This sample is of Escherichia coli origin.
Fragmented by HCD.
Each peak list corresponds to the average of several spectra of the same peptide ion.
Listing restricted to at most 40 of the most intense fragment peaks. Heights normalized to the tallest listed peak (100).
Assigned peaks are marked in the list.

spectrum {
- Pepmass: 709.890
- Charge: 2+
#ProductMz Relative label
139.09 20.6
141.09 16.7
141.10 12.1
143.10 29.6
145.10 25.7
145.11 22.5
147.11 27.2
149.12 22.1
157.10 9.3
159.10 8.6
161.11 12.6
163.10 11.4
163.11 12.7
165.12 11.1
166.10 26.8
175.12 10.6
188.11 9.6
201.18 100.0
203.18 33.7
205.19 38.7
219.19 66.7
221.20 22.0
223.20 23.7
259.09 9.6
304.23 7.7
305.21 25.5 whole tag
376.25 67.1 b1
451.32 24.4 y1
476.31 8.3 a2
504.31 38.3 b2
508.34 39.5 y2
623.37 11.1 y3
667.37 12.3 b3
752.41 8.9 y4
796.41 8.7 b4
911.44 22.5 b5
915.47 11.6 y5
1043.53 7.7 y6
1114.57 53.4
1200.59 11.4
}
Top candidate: (+304.21)-AQYEDGK(+304.21) (firm, 99%)
Calculated mass: 1417.7663 Da | Explained intensity: 30% | Protein match: Thiol:disulfide interchange protein DsbA (dsbA, P0AEG4) | Location: 20-26 | Stretches of unproven order: none